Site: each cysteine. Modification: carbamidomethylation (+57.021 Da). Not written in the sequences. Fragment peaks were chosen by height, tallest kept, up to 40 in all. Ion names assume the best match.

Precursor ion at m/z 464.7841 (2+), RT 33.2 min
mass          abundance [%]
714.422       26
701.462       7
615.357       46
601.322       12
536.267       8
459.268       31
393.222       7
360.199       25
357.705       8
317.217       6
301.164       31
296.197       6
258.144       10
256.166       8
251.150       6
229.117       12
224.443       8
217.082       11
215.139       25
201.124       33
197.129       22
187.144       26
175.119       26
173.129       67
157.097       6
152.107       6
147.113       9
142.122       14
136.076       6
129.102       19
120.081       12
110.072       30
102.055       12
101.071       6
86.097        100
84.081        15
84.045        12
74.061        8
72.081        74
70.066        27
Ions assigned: 86.097: imm. L/I | 72.081: imm. V | 173.129: int(TV-28) | 615.357: y7 | 201.124: int(TV) | 459.268: y5 | 187.144: a2 | 714.422: y8 | 175.119: y1 | 215.139: b2 | 360.199: y4 | 197.129: b2-18 | 129.102: int(VG-28) | 258.144: int(TVG) | 256.166: int(VGV) | 74.061: imm. T | 296.197: b3-18 | 157.097: int(VG)
Rank 1: LTVGVVGAGR [99%]
Chemical formula: C40H73N13O12
Precursor error: +3.7 ppm
Cleavages seen: 5 of 9
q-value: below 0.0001
Protein match: DUF2520 domain-containing protein (OGH68_20525, A0ABY6ICD2)
Protein positions: 19-28
Order not fixed by the main ion series: L1-T2, G4-V5, G7-G9

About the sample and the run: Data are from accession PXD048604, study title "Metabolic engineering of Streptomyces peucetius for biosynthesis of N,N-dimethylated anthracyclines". The sample analysed here came from Streptomyces peucetius subsp. caesius. The digestion used trypsin. Fragmentation: HCD; instrument: Q Exactive HF.